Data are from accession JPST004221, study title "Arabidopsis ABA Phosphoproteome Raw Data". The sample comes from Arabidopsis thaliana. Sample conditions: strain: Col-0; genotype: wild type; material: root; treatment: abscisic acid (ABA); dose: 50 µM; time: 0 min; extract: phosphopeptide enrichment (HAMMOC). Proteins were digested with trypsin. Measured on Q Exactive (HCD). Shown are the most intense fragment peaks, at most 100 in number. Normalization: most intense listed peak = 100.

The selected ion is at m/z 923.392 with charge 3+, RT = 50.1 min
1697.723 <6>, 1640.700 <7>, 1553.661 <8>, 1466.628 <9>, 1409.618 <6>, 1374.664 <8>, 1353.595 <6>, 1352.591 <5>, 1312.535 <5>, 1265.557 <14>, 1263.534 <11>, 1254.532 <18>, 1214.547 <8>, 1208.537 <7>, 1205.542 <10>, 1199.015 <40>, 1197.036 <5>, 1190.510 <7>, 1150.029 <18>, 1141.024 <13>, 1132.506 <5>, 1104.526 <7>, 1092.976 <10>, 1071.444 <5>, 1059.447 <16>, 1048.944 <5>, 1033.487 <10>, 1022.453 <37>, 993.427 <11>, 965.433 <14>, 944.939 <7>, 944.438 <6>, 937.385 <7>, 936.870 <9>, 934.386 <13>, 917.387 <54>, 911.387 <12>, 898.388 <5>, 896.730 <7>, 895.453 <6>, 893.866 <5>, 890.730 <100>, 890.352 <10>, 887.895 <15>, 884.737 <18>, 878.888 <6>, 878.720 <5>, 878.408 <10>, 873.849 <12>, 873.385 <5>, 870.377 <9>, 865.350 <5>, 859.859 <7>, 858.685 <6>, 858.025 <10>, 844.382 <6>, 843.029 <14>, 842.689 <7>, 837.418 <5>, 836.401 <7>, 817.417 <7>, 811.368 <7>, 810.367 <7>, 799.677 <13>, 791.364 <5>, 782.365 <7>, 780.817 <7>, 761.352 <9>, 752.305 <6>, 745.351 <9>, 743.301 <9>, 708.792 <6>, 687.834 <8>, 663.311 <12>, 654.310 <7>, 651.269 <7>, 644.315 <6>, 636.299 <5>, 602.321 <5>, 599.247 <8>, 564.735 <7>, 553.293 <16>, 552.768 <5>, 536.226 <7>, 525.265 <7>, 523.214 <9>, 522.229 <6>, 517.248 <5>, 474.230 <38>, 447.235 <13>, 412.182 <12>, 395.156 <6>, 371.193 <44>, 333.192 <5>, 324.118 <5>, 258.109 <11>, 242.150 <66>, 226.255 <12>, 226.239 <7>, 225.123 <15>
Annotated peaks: 333.192 is y2, 447.235 is y4, 536.226 is b9 2+, 553.293 is b5-H3PO4, 564.735 is b10 2+, 599.247 is b11-H2O 2+, 651.269 is b5, 663.311 is y6, 708.792 is b14 2+, 743.301 is b15-H2O 2+, 752.305 is b15 2+, 780.817 is b16 2+, 791.364 is y7, 836.401 is b8-H3PO4, 865.350 is b17-NH3 2+, 873.849 is b17 2+, 878.408 is y8, 890.730 is precursor-H3PO4 3+, 917.387 is precursor-H2O 3+, 934.386 is b8, 936.870 is b19-H2O 2+, 965.433 is y9, 1022.453 is y10, 1059.447 is y22 2+, 1071.444 is b9, 1208.537 is y11, 1265.557 is y12, 1352.591 is y13, 1353.595 is y13 iso1, 1409.618 is y14, 1466.628 is y15, 1553.661 is y16, 1640.700 is y17, 1697.723 is y18
Peptide call: VPMRS(ph)PADHGSSGGSGWGSSQSEGGWK [0.99]
Elemental formula: C112H167N36O43PS | Monoisotopic mass: 2767.1446 Da | Intensity explained: 39% | Bonds covered: 17 of 26 | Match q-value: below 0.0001 | Neutral mass: 2767.154 Da | Stretches of unproven order: V1-S5, P6-D8, S22-E23, W26-K27